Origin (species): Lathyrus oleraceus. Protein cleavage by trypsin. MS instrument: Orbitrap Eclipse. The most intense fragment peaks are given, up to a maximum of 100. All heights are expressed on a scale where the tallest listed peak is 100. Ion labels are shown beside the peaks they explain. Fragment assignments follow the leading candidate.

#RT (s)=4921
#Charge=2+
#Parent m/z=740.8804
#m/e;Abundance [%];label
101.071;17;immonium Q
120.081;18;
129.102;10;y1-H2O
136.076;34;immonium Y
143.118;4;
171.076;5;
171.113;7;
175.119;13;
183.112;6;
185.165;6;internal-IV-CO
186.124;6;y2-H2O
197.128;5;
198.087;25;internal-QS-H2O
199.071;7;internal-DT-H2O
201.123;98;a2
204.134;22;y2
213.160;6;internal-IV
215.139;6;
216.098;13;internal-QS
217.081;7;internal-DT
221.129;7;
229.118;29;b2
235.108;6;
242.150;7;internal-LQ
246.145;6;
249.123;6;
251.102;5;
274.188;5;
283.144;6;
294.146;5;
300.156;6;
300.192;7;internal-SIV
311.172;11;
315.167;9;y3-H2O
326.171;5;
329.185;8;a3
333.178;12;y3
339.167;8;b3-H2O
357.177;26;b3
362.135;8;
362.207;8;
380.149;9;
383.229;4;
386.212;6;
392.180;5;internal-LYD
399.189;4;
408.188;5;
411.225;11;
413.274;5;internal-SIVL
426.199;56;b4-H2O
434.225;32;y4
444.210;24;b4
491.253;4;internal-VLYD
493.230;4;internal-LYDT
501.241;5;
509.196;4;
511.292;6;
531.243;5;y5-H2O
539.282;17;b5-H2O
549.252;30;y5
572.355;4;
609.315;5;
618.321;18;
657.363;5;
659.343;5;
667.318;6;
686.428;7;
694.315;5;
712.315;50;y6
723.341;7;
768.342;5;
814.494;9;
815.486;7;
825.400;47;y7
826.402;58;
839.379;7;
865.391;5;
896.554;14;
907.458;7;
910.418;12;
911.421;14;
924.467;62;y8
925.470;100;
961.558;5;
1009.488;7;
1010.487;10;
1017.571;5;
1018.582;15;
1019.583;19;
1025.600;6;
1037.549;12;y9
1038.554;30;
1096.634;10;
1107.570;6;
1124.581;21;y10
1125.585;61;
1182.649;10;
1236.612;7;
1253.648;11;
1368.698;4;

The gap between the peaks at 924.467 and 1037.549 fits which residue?
The residue mass of leucine or isoleucine (L/I) is 113.084, which matches the gap of 113.082.

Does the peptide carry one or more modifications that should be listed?
None.

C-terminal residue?
Residue: lysine (K).

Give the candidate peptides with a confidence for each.
DLQSIVLYDTEGK
Certainty: firm, 99%
Next best: none

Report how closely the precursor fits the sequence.
Calculated m/z 740.8801 implies an error of +0.4 ppm.

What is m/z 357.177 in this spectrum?
m/z 357.177, ion b3, the first 3 residues (DLQ), charge 1+.

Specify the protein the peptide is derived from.
Copper chaperone (KIW84_074344, A0A9D4VTZ0, Pisum sativum), residues 419 to 431.